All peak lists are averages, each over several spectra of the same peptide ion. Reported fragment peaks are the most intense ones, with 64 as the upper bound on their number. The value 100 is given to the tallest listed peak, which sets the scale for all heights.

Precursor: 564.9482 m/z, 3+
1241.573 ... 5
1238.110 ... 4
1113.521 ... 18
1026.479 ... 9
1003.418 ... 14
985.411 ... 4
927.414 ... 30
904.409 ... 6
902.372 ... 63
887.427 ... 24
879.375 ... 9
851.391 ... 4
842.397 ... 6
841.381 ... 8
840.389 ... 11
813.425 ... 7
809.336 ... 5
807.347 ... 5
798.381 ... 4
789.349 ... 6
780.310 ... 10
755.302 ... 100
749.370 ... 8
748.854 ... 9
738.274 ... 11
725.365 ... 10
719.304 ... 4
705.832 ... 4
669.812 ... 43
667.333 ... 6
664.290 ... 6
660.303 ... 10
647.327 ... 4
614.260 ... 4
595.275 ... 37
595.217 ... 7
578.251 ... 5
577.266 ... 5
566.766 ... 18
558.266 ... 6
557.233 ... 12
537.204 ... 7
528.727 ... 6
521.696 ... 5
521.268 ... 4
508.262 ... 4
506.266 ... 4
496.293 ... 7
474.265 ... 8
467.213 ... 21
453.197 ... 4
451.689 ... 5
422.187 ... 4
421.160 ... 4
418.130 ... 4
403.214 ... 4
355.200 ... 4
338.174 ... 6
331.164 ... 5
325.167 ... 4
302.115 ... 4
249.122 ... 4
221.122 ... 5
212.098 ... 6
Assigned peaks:
b4 355.200
y4 474.265
b7 667.333
y12 2+ 669.812
y6 725.365
y14 2+ 748.854
b8-NH3 749.370
y15 2+ 798.381
y7 840.389
y7 13C 841.381
y7 13C2 842.397
y8 927.414
y9 1026.479
y10 1113.521
y11 1241.573
Ranked matches:
#1 PVSAPQSVSN(+0.98)NHLGER, highly likely, 95%
PTMs: deamidation on N10 | Elemental formula: C70H113N23O26 | Calculated monoisotopic mass: 1691.8227 Da | Matched intensity: 26% | Order not fixed by the main ion series: S3-A4, N11-H12, L13-R16

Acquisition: Species sampled: Zea mays. Fragmentation type: CID.